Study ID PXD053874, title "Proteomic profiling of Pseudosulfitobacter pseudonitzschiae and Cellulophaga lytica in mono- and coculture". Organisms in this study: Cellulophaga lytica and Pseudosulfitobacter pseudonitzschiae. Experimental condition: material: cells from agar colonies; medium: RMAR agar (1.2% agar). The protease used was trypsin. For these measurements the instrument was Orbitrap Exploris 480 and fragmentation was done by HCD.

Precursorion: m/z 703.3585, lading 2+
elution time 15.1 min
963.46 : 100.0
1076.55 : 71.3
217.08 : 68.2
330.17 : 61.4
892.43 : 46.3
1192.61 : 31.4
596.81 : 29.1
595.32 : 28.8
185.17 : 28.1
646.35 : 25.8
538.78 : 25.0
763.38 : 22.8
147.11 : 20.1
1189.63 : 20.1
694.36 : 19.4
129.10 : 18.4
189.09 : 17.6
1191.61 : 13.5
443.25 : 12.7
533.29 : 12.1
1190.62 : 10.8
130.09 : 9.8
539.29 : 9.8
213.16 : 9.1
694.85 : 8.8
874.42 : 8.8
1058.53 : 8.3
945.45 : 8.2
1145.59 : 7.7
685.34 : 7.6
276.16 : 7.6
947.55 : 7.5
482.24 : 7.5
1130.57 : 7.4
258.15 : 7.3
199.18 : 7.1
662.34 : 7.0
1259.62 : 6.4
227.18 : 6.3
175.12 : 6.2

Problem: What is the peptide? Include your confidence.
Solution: SEILAETEKEEK
Assignment confidence: firm, 99%

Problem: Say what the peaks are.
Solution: 147.11 (y1) | 276.16 (y2) | 533.29 (y4) | 662.34 (y5) | 763.38 (y6) | 892.43 (y7) | 963.46 (y8) | 482.24 (y8(2+)) | 1076.55 (y9) | 538.78 (y9(2+)) | 1189.63 (y10) | 595.32 (y10(2+)) | 217.08 (b2) | 330.17 (b3) | 443.25 (b4) | 1130.57 (b10) | 129.10 (y1-18) | 130.09 (y1-17) | 258.15 (y2-18) | 874.42 (y7-18) | 945.45 (y8-18) | 1058.53 (y9-18) | 189.09 (a2) | 694.36 (precursor-18(2+)) | 694.85 (precursor-17(2+)) | 199.18 (internal IL-28) | 227.18 (internal IL)

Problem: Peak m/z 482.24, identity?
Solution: The peak at m/z 482.24 is the ion y8(2+), which here means the last 8 residues (AETEKEEK), charge 2+.